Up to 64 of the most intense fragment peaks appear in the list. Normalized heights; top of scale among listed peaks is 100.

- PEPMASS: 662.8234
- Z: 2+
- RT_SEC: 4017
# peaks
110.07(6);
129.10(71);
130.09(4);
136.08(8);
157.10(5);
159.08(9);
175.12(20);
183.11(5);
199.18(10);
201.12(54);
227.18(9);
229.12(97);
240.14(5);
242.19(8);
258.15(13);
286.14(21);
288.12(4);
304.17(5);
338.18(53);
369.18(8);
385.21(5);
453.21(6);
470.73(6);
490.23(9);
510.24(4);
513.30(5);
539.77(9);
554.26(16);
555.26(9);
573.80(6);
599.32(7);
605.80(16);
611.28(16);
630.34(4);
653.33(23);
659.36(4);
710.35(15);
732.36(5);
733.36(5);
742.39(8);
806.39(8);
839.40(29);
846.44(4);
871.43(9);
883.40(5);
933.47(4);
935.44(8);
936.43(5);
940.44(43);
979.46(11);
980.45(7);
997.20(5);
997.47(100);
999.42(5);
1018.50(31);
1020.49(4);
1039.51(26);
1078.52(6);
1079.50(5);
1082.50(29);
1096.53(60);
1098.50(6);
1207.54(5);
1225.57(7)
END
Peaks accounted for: 175.12 (y(1) +R) | 338.18 (y(2) +Y) | 453.21 (y(3) +D) | 554.26 (y(4) +T) | 653.33 (y(5) +V) | 839.40 (y(6) +E(cam)) | 940.44 (y(7) +T) | 470.73 (y(7)^2) | 997.47 (y(8) +G) | 1096.53 (y(9) +V) | 1225.57 (y(10) +E) | 229.12 (b(2) +VE) | 385.21 (b(4) +VG) | 979.46 (y(8)-18) | 980.45 (y(8)-17) | 490.23 (y(8)-18^2) | 1078.52 (y(9)-18) | 1079.50 (y(9)-17) | 539.77 (y(9)-18^2) | 201.12 (a(2)) | 129.10 (int VG-28) | 157.10 (int VG) | 159.08 (int GT) | 240.14 (int VGT-18) | 258.15 (int VGT) | 286.14 (int E(cam)V) | 288.12 (int TE(cam)) | 136.08 (imm Y)
Best hit: VEVGTE(cam)VTDYR (0.70)

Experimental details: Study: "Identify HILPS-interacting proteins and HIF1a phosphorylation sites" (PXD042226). Organism(s): Homo sapiens. The sample: material: RNA pull-down eluate; treatment: bait: biotinylated sense HILPS RNA. Digestion protease: trypsin. Instrument: Q Exactive, HCD.